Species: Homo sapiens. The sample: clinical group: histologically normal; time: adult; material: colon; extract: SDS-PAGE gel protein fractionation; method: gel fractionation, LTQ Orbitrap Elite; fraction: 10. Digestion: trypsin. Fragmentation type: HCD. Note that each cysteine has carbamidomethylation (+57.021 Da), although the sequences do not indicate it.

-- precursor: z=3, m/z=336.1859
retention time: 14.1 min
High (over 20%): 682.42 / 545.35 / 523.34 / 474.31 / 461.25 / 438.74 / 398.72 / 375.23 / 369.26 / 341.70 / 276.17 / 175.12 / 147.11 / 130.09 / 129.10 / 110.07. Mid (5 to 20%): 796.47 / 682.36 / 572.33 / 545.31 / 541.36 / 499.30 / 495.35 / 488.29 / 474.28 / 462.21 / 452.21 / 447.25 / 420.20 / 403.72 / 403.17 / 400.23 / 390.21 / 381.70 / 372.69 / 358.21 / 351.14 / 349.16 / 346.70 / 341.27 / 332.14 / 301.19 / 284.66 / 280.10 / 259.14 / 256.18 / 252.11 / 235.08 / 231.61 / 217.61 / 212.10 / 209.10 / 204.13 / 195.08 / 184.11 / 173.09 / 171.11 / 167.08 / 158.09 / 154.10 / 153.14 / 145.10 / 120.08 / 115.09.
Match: (ac)-APNHAVVTR (prob. 0.99)
Modified residues: acetylation on the N-terminus; Formula: C43H71N15O13; Calculated mass: 1005.5356 Da; Mass error: +0.3 ppm; Explained intensity: 33%; Protein's organism: Homo sapiens; Neutral mass: 1005.536 Da; Order taken from the database: A5-V6
Matched peaks:
imm(H) 110.07
y1-NH3+ 158.09
int. AV 171.11
y1+ 175.12
int. PN-CO 184.11
int. HA 209.10
int. PN 212.10
b4++ 231.61
int. NH 252.11
y2-NH3+ 259.14
y2+ 276.17
y6++ 341.70
int. PNH 349.16
y3-NH3+ 358.21
y3+ 375.23
y7-NH3++ 390.21
y7++ 398.72
y8-NH3++ 438.74
y8++ 447.25
b4+ 462.21